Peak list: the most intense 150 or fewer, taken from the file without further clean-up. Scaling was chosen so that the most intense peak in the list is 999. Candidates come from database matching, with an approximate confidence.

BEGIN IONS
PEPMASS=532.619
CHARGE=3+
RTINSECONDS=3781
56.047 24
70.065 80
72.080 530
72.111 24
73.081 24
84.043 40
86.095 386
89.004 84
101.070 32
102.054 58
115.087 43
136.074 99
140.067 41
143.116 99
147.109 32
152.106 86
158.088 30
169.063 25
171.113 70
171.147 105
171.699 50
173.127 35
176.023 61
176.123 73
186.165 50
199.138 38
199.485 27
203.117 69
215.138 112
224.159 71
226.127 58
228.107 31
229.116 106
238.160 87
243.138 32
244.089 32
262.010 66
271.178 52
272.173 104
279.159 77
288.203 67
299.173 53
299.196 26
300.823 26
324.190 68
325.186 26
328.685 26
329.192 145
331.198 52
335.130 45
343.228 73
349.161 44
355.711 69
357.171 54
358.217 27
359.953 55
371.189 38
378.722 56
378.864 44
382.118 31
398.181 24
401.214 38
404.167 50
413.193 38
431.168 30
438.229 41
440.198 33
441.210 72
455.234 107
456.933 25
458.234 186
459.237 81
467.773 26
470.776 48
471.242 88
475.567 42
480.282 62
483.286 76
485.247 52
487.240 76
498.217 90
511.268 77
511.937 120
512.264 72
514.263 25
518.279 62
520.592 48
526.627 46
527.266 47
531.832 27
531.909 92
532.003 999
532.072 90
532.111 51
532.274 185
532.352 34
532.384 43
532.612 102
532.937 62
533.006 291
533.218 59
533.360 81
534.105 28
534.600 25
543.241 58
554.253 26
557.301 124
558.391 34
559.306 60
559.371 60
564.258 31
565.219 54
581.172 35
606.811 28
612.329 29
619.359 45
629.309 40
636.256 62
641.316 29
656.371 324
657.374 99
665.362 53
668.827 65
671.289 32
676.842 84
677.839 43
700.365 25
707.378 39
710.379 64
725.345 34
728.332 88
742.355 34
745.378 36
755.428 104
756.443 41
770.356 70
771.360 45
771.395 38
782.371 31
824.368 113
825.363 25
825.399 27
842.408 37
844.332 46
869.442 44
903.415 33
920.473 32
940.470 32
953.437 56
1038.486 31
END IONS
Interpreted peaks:
272.173	y2 +PR
329.192	y3 +G
458.234	y4 +E
557.301	y5 +V
279.159	y5^2+
656.371	y6 +V
328.685	y6^2+
755.428	y7 +V
171.113	b2 +GL
299.173	b3 +Q
770.356	b7
940.470	b9 +AV
441.210	y4-17
824.368	b8-17
143.116	a2
271.178	a3
371.189	int QLE
70.065	immonium P
72.080	immonium V
84.043	immonium E-18
86.095	immonium L/I
101.070	immonium Q
102.054	immonium E
459.237	y4 M+1
657.374	y6 M+1
771.360	b7 M+1
Proposed sequence: GLQLEDNAVVVEGPR (99%)
Calculated mass: 1594.8315 Da
Explained intensity: 29%
Bonds covered: 9 of 14
Source protein: HTH iclR-type domain-containing protein (HFX_0292, I3R1C1)
Position in protein: 200-214
Organism: Haloferax mediterranei
Stretches of unproven order: G1-L2, L4-N7, P14-R15

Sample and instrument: The sample was taken from Haloferax mediterranei ATCC 33500. Recorded for this sample: strain: R-4 (ATCC 33500); material: membrane fraction (detergent micelles); genotype: wild type; treatment: anaerobic with 50 mM nitrate (denitrifying); time: 6 days anaerobic incubation; medium: 20% salt water with 0.5% yeast extract; extract: Triton X-100 solubilised membrane proteins; method: reversed-phase peptide LC, positive ESI QTOF, Auto MS/MS. Digestion protease: trypsin. Peptide fragmentation: CID.